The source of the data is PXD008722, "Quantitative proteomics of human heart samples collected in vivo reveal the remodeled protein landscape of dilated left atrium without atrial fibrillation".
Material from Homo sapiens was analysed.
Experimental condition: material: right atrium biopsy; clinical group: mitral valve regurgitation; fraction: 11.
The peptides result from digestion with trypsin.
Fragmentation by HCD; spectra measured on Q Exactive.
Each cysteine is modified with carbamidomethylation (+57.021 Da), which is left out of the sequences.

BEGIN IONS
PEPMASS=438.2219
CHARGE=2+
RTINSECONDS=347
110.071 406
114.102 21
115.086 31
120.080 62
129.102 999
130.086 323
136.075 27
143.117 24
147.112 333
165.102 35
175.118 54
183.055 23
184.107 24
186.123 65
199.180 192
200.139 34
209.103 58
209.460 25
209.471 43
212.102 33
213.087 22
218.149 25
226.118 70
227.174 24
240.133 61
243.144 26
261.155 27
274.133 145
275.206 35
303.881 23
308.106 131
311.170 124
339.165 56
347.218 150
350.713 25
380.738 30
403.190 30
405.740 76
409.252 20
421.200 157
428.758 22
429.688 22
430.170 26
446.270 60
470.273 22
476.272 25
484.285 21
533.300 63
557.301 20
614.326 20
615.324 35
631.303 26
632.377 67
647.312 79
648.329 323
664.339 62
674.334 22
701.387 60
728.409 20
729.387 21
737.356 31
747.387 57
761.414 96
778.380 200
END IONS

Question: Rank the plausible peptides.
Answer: PNW(+31.99)GGGKK
ID confidence: 0.90

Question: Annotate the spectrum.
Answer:
y1-H2O+	129.102
y1-NH3+	130.086
y1+	147.112
a2+	184.107
b2+	212.102
int(GGK)	243.144
y2+	275.206
b3+	430.170
y5+	446.270
y6-NH3+	647.312
y6+	664.339
y7+	778.380

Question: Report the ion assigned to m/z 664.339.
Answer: The ion observed at m/z 664.339 is y6+. It represents the last 6 residues (WGGGKK), charge 1+.